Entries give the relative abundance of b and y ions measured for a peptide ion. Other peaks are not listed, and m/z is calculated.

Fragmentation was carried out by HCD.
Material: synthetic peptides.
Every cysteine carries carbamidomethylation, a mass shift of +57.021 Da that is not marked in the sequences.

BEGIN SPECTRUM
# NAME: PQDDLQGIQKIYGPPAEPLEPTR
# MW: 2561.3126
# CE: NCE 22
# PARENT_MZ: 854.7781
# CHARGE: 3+
m/z	intensidad	asignación
553.796	100	y10^2
618.833	53	b11^2
700.364	38	b12^2
1163.605	36	y11
712.399	31	y6
1106.584	27	y10
1326.669	25	y12
226.119	24	b2
728.875	23	b13^2
373.219	20	y3
697.315	20	b6
848.457	19	y15^2
933.510	19	y17^2
1009.531	18	y9
867.421	18	b8
1169.108	18	y21^2
582.306	17	y11^2
925.968	17	b17^2
456.173	15	b4
1456.743	15	b13
569.257	13	b5
341.146	11	b3
841.441	10	y7
995.479	10	b9
997.539	10	y18^2
784.428	9	y14^2
777.402	9	b14^2
1054.081	7	y19^2
1095.557	7	b20^2
1399.722	7	b12
663.838	6	y12^2
1111.594	6	y20^2
562.291	5	b10^2
720.380	5	y13^2
861.446	5	b16^2
754.337	5	b7
1236.658	5	b11
912.479	4	y8
1439.753	4	y13
1123.574	4	b10
505.269	3	y9^2
904.999	2	y16^2
502.262	2	y4
1233.137	2	y22^2
356.703	1	y6^2
END SPECTRUM

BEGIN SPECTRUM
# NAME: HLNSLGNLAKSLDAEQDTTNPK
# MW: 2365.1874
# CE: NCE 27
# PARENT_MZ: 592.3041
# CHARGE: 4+
m/z	intensidad	asignación
675.331	100	y6
682.370	61	b13^2
803.389	51	y7
560.304	46	y5
736.374	42	b7
717.889	37	b14^2
782.410	36	b15^2
244.166	34	y2
920.495	30	b9
452.225	21	b4
459.256	19	y4
849.458	17	b8
565.309	16	b5
622.331	16	b6
251.150	13	b2
358.208	12	y3
402.198	11	y7^2
147.113	9	y1
624.857	7	b12^2
759.376	7	y14^2
568.315	5	b11^2
368.690	5	b7^2
425.233	5	b8^2
903.953	5	b17^2
846.439	4	b16^2
460.751	3	b9^2
901.450	3	y17^2
1048.590	3	b10
280.656	3	y5^2
365.193	3	b3
311.669	3	b6^2
932.432	3	y8
END SPECTRUM

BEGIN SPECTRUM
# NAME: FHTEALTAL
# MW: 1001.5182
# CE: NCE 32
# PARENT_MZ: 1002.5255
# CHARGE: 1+
m/z	intensidad	asignación
285.135	100	b2
586.262	62	b5
699.346	35	b6
386.182	32	b3
515.225	22	b4
800.394	21	b7
871.431	12	b8
END SPECTRUM

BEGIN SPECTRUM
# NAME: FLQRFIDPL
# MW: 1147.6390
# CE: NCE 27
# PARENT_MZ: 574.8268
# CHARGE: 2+
m/z	intensidad	asignación
920.499	100	b7
229.155	74	y2
805.472	23	b6
888.494	19	y7
344.182	15	y3
460.753	6	b7^2
692.388	5	b5
261.160	5	b2
760.435	5	y6
545.319	3	b4
1001.578	3	y8
509.279	2	b8^2
1017.552	2	b8
132.102	1	y1
501.293	1	y8^2
346.698	1	b5^2
END SPECTRUM

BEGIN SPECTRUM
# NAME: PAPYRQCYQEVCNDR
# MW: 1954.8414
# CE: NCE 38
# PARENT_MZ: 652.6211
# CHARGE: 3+
m/z	intensidad	asignación
894.383	100	y13^2
175.119	49	y1
169.097	31	b2
564.219	29	y4
663.288	27	y5
929.902	24	y14^2
792.331	19	y6
845.857	11	y12^2
920.389	10	y7
1083.452	4	y8
764.325	4	y11^2
404.189	4	y3
290.146	3	y2
1371.542	3	y10
END SPECTRUM

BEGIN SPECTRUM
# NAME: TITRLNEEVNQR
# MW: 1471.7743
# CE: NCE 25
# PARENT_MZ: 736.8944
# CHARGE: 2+
m/z	intensidad	asignación
957.500	100	b8
645.331	93	y5
516.289	93	y4
828.457	75	b7
175.119	65	y1
1001.501	57	y8
1056.568	40	b9
1170.611	36	b10
1298.670	35	b11
888.417	31	y7
472.288	18	b4
417.220	13	y3
215.139	13	b2
629.829	13	y10^2
303.178	12	y2
END SPECTRUM

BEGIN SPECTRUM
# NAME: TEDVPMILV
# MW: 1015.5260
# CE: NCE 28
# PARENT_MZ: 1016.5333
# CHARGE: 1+
m/z	intensidad	asignación
572.348	100	y5
346.124	43	b3
786.370	26	b7
445.193	24	b4
673.286	18	b6
899.454	13	b8
542.246	10	b5
344.254	9	y3
231.098	8	b2
671.416	3	y6
231.170	2	y2
475.295	1	y4
118.086	1	y1
END SPECTRUM

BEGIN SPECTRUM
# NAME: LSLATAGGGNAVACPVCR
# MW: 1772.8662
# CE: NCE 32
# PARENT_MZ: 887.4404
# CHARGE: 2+
m/z	intensidad	asignación
1217.551	100	y12
762.339	53	y6
531.271	51	y4
1288.589	48	y13
1389.636	41	y14
1160.530	31	y11
691.301	29	y5
861.407	29	y7
1103.508	19	y10
932.444	18	y8
201.123	13	b2
1460.673	12	y15
1046.487	12	y9
335.150	11	y2
175.119	9	y1
314.207	8	b3
385.245	5	b4
913.474	3	b11
END SPECTRUM

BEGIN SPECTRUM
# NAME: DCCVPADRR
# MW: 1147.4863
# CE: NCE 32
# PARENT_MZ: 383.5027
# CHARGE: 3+
m/z	intensidad	asignación
307.672	100	y5^2
437.222	35	y7^2
357.206	30	y6^2
175.119	24	y1
166.114	21	y2^2
331.220	18	y2
614.337	12	y5
276.065	5	b2
259.146	4	y4^2
446.247	2	y3
223.627	1	y3^2
436.096	1	b3
END SPECTRUM